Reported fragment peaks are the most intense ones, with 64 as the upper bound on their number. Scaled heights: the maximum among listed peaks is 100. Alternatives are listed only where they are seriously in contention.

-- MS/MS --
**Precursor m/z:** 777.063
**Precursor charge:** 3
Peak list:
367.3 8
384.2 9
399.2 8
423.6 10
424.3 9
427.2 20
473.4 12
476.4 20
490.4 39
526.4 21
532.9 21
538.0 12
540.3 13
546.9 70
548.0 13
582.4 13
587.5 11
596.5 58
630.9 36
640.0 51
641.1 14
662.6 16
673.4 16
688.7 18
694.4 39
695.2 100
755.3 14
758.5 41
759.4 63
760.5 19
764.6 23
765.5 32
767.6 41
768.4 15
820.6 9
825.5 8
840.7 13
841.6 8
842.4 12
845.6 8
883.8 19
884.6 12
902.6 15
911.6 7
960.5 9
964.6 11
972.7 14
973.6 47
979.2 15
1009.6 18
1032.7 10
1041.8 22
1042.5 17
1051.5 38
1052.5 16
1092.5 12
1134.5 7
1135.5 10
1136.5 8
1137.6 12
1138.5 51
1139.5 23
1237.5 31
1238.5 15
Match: FVHSENQHLVSPEALDFLDK[Label:2H(4)]
Probability: 0.99
Molecular formula: C105H153[2H]4N27O33 | Calculated monoisotopic mass: 2328.1688 Da | Backbone bonds with an ion: 10 of 19 | Measured neutral mass: 2328.167 Da
Peak annotations: 384.2 b3; 490.4 b8^2; 526.4 y4 or y9^2; 546.9 b9^2; 596.5 b10^2; 630.9 b11-18^2; 640.0 b11^2; 688.7 b12^2 or b18^3; 695.2 y18^3; 825.5 y7; 842.4 b7; 902.6 b16^2; 973.6 y17^2; 1032.7 b18^2; 1051.5 y9; 1052.5 y9 M+1; 1092.5 b9; 1138.5 y10; 1139.5 y10 M+1; 1237.5 y11; 1238.5 y11 M+1

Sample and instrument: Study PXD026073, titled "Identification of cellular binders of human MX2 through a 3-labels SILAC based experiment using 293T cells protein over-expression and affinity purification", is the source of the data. Origin (species): Homo sapiens. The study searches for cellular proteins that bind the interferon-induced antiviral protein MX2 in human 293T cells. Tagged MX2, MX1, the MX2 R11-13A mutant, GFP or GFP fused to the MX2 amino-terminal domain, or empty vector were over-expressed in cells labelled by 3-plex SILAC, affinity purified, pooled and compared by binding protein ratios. The sample: strain: 293T; material: cell lysate; extract: streptavidin affinity purification. enzyme=trypsin. Spectra from LTQ Orbitrap Velos. Fragments were measured at unit resolution, so match them within 0.5 m/z.